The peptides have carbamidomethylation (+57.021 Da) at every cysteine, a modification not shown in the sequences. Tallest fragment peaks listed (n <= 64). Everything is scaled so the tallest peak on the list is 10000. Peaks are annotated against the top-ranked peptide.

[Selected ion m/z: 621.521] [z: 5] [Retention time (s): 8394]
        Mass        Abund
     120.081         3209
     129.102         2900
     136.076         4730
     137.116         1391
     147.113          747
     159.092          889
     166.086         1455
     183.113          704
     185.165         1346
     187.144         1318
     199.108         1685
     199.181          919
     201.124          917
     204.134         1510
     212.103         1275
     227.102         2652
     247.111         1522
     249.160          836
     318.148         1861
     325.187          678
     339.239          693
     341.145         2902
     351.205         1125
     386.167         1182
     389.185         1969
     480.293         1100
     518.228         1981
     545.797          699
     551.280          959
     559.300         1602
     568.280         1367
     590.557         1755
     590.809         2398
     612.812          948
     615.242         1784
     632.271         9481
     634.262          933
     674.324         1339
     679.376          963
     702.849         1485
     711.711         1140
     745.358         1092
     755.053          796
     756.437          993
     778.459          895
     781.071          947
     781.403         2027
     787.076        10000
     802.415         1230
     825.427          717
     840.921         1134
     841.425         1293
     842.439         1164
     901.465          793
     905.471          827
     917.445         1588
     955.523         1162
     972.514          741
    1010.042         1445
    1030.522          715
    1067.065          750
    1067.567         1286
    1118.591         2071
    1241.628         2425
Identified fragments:
| m/z | ion |
|---|---|
| 787.076 | y20+++ |
| 632.271 | b6 |
| 136.076 | imm. Y |
| 120.081 | imm. F |
| 341.145 | int(PEN) |
| 129.102 | y1-H2O |
| 227.102 | int(PE) |
| 1241.628 | y11 |
| 518.228 | b5 |
| 389.185 | b4 |
| 318.148 | b3 |
| 615.242 | b6-NH3 |
| 199.108 | int(PE-CO) |
| 559.300 | y5 |
| 917.445 | y8 |
| 247.111 | b2 |
| 204.134 | y2 |
| 702.849 | y12++ |
| 1010.042 | y17++ |
| 674.324 | y6 |
| 841.425 | b15-H2O++ |
| 1067.567 | y18++ M+1 |
| 212.103 | int(NP) |
| 802.415 | y7 |
| 386.167 | int(AAEN) |
| 711.711 | y18+++ |
| 840.921 | y14++ |
| 351.205 | y3 |
| 745.358 | b7 |
| 679.376 | int(PENPLK) |
| 551.280 | int(PENPL) |
| 612.812 | y11-NH3++ |
| 1067.065 | y18++ |
| 147.113 | y1 |
| 1030.522 | y9 |
| 183.113 | b2-CH4SO |
| 339.239 | int(PLK) |
| 325.187 | b4-CH4SO |
Top candidate: VM(ox)AAENIPENPLKYLYPNIDKDHAFGK 0.99
Mods: oxidation on M2
Share of listed intensity explained: 71%
Source protein: Signal transducer and activator of transcription 1-alpha/beta (STAT1, P42224)
Precursor neutral mass: 3102.569 Da
Order taken from the database: V1-M2, P8-E9, P11-K13, Y14-L15, P17-N18, H23-A24

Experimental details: The sample under study is from Homo sapiens. Conditions of this sample: material: prostate tissue, FFPE radical prostatectomy; extract: whole cell protein extract, FASP digest; method: super-SILAC spike-in, SAX fractionation, Q Exactive. The proteins had been digested by trypsin. The spectra were recorded with HCD fragmentation.